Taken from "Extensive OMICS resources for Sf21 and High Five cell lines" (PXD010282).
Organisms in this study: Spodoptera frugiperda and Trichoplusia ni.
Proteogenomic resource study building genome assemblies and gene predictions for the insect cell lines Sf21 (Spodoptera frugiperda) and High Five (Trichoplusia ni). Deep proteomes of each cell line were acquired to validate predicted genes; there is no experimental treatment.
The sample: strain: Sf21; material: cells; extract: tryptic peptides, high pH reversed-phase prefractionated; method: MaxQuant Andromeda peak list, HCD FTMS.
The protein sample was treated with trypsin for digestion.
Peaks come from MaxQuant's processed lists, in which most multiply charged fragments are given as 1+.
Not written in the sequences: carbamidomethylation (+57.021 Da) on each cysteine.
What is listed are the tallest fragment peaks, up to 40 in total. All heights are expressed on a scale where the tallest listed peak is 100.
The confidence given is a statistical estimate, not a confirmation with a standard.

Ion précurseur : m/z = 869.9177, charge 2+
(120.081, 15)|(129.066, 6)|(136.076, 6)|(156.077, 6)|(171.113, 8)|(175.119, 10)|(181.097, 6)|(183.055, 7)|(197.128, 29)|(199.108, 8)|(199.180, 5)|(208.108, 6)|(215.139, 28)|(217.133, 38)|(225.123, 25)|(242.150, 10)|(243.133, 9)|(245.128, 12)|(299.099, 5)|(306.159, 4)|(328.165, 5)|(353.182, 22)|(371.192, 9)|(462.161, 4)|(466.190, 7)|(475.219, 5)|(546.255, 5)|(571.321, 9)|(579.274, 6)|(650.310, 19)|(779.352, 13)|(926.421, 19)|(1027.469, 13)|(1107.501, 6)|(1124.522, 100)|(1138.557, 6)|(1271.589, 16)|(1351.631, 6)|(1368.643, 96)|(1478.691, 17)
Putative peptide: ELQPFPTFEALCMR
Match confidence: 0.99
Molecular formula: C78H119N19O22S2 | Theoretical neutral mass: 1737.8218 Da | Share of listed intensity explained: 84% | Cleavages seen: 12 of 13 | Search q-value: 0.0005 | Taxon: Spodoptera frugiperda | Precursor neutral mass: 1737.821 Da | Order not shown by the fragments: E1-L2
Ions assigned:
(120.081, 15) = Imm-F|(129.066, 6) = n/a|(136.076, 6) = n/a|(156.077, 6) = n/a|(171.113, 8) = int PT-CO|(175.119, 10) = y1|(181.097, 6) = int PT-H2O|(183.055, 7) = n/a|(197.128, 29) = n/a|(199.108, 8) = int PT|(199.180, 5) = n/a|(208.108, 6) = n/a|(215.139, 28) = a2|(217.133, 38) = int PF-CO|(225.123, 25) = b2-H2O|(242.150, 10) = int LQ|(243.133, 9) = b2|(245.128, 12) = int PF|(299.099, 5) = n/a|(306.159, 4) = y2|(328.165, 5) = n/a|(353.182, 22) = b3-H2O|(371.192, 9) = b3|(462.161, 4) = n/a|(466.190, 7) = y3|(475.219, 5) = int PTFE|(546.255, 5) = int PTFEA|(571.321, 9) = n/a|(579.274, 6) = y4|(650.310, 19) = y5|(779.352, 13) = y6|(926.421, 19) = y7|(1027.469, 13) = y8|(1107.501, 6) = y9-NH3|(1124.522, 100) = y9|(1138.557, 6) = n/a|(1271.589, 16) = y10|(1351.631, 6) = n/a|(1368.643, 96) = y11|(1478.691, 17) = y12-H2O